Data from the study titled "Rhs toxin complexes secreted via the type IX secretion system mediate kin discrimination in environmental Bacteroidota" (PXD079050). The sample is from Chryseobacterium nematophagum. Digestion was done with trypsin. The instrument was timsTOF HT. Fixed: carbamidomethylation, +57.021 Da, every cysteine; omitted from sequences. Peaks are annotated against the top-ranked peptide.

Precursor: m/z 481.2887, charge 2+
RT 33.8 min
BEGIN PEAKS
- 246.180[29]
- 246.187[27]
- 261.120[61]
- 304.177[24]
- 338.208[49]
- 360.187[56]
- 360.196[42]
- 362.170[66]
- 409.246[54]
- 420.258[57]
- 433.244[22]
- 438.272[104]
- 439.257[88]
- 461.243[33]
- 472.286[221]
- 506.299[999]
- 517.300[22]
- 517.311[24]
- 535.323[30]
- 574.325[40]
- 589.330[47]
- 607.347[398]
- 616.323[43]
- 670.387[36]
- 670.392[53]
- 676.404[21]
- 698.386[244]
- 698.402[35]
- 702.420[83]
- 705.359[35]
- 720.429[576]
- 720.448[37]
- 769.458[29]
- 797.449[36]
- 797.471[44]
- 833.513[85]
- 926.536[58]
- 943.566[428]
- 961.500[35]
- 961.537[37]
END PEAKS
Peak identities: y2 = 246.180 | y5++ = 304.177 | b3-NH3 = 338.208 | internal-TPY = 362.170 | y3 = 409.246 | b4-H2O = 438.272 | b4-NH3 = 439.257 | internal-TPYV = 461.243 | precursor-H2O++ = 472.286 | y4 = 506.299 | b5-H2O = 535.323 | y5-H2O = 589.330 | y5 = 607.347 | b6-H2O = 698.386 | y6-H2O = 702.420 | y6 = 720.429 | y7 = 833.513
Top hit: QLLTPYVK
Posterior probability: 0.99
Other possibilities: none
Modified residues: none | Formula: C46H76N10O12 | Precursor error: -1.6 ppm | Backbone bonds with an ion: 6 of 7 | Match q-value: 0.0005 | Order not shown by the fragments: V7-K8